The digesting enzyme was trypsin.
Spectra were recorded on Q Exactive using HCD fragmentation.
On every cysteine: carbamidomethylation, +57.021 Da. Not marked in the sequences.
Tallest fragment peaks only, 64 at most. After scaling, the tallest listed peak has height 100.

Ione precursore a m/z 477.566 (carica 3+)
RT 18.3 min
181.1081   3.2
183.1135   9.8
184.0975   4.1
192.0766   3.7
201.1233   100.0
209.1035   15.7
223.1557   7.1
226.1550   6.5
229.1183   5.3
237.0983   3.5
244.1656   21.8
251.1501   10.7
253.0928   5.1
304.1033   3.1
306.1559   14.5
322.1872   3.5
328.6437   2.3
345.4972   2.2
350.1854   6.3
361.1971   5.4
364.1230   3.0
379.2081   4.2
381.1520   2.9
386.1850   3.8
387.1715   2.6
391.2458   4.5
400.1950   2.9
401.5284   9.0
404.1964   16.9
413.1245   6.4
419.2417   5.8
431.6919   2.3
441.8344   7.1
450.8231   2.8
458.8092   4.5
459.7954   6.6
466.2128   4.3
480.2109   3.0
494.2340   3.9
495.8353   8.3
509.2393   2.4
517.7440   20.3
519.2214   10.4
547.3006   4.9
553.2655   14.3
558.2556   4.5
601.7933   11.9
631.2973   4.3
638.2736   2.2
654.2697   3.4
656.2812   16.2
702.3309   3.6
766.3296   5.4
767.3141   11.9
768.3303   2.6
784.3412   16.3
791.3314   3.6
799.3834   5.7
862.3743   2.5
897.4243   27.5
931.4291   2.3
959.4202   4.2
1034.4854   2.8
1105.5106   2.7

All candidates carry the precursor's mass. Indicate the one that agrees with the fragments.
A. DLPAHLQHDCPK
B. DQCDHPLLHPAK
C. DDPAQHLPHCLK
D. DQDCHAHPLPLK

Answer A: DLPAHLQHDCPK. Matched b and y ions by option: 13 for A, 0 for B, 0 for C and 1 for D.

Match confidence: 0.99
Matched peaks:
m/z 181.1081: internal-AH-CO
m/z 201.1233: a2
m/z 209.1035: internal-AH
m/z 223.1557: internal-HL-CO
m/z 226.1550: y2-H2O
m/z 229.1183: b2
m/z 244.1656: y2
m/z 251.1501: internal-HL
m/z 253.0928: internal-HD
m/z 306.1559: internal-PAH
m/z 322.1872: internal-AHL
m/z 328.6437: y5²⁺
m/z 379.2081: b7-H2O²⁺
m/z 381.1520: internal-QHD
m/z 386.1850: y3-H2O
m/z 387.1715: y3-NH3
m/z 401.5284: y10³⁺
m/z 404.1964: y3
m/z 413.1245: internal-HDC
m/z 419.2417: internal-LPAH
m/z 494.2340: internal-LQHD
m/z 517.7440: y8²⁺
m/z 519.2214: y4
m/z 547.3006: internal-PAHLQ
m/z 553.2655: y9²⁺
m/z 601.7933: y10²⁺
m/z 638.2736: y5-H2O
m/z 656.2812: y5
m/z 766.3296: y6-H2O
m/z 767.3141: y6-NH3
m/z 784.3412: y6
m/z 897.4243: y7
m/z 1034.4854: y8
m/z 1105.5106: y9